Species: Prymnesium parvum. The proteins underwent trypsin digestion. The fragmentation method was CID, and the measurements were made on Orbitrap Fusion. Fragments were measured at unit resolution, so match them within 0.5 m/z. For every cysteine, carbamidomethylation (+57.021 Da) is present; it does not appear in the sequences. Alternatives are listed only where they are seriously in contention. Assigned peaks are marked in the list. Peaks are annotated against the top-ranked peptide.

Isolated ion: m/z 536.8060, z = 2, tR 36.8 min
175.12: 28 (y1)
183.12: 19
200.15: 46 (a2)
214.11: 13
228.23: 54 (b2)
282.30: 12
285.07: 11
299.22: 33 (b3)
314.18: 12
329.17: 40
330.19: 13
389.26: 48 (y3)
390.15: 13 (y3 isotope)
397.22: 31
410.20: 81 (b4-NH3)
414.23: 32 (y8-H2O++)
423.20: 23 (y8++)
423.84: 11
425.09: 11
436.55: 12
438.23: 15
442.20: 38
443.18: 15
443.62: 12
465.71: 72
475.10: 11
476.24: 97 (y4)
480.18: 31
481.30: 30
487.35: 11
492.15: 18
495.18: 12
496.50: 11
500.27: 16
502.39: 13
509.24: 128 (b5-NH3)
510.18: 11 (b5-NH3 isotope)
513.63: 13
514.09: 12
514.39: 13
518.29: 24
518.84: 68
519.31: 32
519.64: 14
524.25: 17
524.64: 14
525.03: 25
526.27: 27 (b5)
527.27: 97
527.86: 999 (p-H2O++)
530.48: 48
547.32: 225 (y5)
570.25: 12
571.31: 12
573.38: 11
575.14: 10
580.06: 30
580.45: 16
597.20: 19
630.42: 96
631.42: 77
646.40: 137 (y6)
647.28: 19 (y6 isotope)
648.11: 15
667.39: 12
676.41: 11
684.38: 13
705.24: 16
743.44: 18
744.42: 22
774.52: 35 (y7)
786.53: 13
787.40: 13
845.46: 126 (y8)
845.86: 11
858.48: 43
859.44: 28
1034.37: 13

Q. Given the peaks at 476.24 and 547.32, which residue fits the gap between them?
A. The spacing comes out at 71.08. That corresponds to alanine (A), residue mass 71.04.

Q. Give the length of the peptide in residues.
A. Residues: 10.

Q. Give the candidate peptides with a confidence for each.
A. QVAQVASTIR
Confidence: confident